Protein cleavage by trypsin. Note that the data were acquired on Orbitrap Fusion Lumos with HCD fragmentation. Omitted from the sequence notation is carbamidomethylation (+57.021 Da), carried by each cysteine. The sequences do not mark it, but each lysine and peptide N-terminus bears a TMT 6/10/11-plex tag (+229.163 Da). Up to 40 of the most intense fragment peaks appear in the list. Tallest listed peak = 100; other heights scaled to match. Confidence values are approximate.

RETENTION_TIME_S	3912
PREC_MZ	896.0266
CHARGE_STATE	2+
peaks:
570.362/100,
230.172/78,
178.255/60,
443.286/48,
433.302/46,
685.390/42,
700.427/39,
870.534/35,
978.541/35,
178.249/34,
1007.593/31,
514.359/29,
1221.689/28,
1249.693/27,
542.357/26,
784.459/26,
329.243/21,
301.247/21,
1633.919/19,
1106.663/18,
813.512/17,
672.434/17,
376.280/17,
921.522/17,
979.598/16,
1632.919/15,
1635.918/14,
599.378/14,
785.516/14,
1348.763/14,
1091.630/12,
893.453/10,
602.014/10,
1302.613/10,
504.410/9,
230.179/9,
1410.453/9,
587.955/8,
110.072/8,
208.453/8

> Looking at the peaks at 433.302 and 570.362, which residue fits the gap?
The difference is 137.060, which corresponds to histidine (H), residue mass 137.059.

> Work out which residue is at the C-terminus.
K, that is, lysine.

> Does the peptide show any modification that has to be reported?
Nope.

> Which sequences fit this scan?
VNVGTIGHVDHGK
Estimated confidence: firm
Also possible: none

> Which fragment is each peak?
110.072 -> imm. H | 230.172 -> intact tag | 301.247 -> a1+ | 329.243 -> b1+ | 376.280 -> y1+ | 433.302 -> y2+ | 443.286 -> b2+ | 514.359 -> a3+ | 542.357 -> b3+ | 570.362 -> y3+ | 599.378 -> b4+ | 672.434 -> a5+ | 685.390 -> y4+ | 700.427 -> b5+ | 784.459 -> y5+ | 785.516 -> a6+ | 813.512 -> b6+ | 870.534 -> b7+ | 921.522 -> y6+ | 978.541 -> y7+ | 979.598 -> a8+ | 1007.593 -> b8+ | 1091.630 -> y8+ | 1106.663 -> b9+ | 1221.689 -> b10+ | 1249.693 -> y10+ | 1348.763 -> y11+

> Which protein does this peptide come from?
Elongation factor Tu (tuf, B8G1W4), residues 13 to 25.

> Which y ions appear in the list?
y1, y2, y3, y4, y5, y6, y7, y8, y10 and y11.